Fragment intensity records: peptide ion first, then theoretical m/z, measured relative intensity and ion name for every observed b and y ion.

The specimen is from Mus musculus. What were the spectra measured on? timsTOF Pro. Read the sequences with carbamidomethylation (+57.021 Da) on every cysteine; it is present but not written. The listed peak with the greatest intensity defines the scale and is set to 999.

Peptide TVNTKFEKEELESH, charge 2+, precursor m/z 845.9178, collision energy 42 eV
- 372.151 | 833 [y3]
- 416.214 | 999 [b4]
- 614.278 | 848 [y5]
- 691.377 | 590 [b6]
- 743.321 | 560 [y6]
- 820.420 | 696 [b7]
- 871.416 | 651 [y7]
- 948.515 | 151 [b8]
- 1000.458 | 908 [y8]

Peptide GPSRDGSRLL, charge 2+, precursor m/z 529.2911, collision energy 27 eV
- 398.215 | 407 [b4]
- 401.287 | 690 [y3]
- 488.319 | 371 [y4]
- 513.242 | 469 [b5]
- 545.341 | 999 [y5]
- 570.263 | 442 [b6]
- 657.295 | 433 [b7]
- 660.367 | 690 [y6]
- 813.396 | 486 [b8]
- 816.469 | 849 [y7]
- 903.501 | 495 [y8]

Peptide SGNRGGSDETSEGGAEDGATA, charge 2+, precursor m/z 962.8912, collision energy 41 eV
- 434.188 | 290 [y5]
- 529.248 | 418 [b6]
- 616.280 | 444 [b7]
- 731.307 | 683 [b8]
- 748.311 | 341 [y9]
- 860.349 | 768 [b9]
- 877.353 | 265 [y10]
- 961.397 | 205 [b10]
- 964.385 | 999 [y11]
- 1065.433 | 77 [y12]

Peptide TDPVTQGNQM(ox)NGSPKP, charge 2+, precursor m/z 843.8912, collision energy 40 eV
- 314.135 | 440 [b3]
- 341.218 | 692 [y3]
- 413.203 | 401 [b4]
- 428.250 | 448 [y4]
- 485.272 | 181 [y5]
- 514.251 | 519 [b5]
- 599.315 | 559 [y6]
- 642.309 | 802 [b6]
- 699.331 | 322 [b7]
- 746.350 | 488 [y7]
- 813.374 | 228 [b8]
- 874.409 | 378 [y8]
- 941.432 | 488 [b9]
- 988.452 | 283 [y9]
- 1045.473 | 999 [y10]
- 1088.468 | 165 [b10]

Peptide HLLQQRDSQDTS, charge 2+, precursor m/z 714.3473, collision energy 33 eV
- 652.242 | 328 [y6]
- 776.453 | 672 [b6]
- 808.343 | 999 [y7]
- 891.480 | 622 [b7]
- 936.402 | 410 [y8]
- 1064.460 | 164 [y9]

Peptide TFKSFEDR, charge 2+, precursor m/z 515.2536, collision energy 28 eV
- 419.188 | 518 [y3]
- 464.250 | 453 [b4]
- 566.257 | 601 [y4]
- 653.289 | 500 [y5]
- 781.384 | 999 [y6]
- 928.452 | 555 [y7]

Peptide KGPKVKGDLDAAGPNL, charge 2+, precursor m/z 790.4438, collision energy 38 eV
- 343.198 | 145 [y3]
- 400.219 | 526 [y4]
- 411.271 | 552 [b4]
- 471.256 | 999 [y5]
- 510.340 | 973 [b5]
- 542.293 | 828 [y6]
- 638.435 | 394 [b6]
- 770.404 | 907 [y8]
- 810.483 | 434 [b8]
- 923.567 | 907 [b9]
- 1038.594 | 394 [b10]
- 1070.548 | 434 [y11]

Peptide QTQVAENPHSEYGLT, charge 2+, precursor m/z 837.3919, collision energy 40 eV
- 358.172 | 764 [b3]
- 453.234 | 447 [y4]
- 457.241 | 999 [b4]
- 528.278 | 752 [b5]
- 657.320 | 576 [b6]
- 669.309 | 294 [y6]
- 771.363 | 870 [b7]
- 806.368 | 811 [y7]
- 868.416 | 423 [b8]
- 903.421 | 341 [y8]
- 1017.464 | 564 [y9]
- 1092.507 | 329 [b10]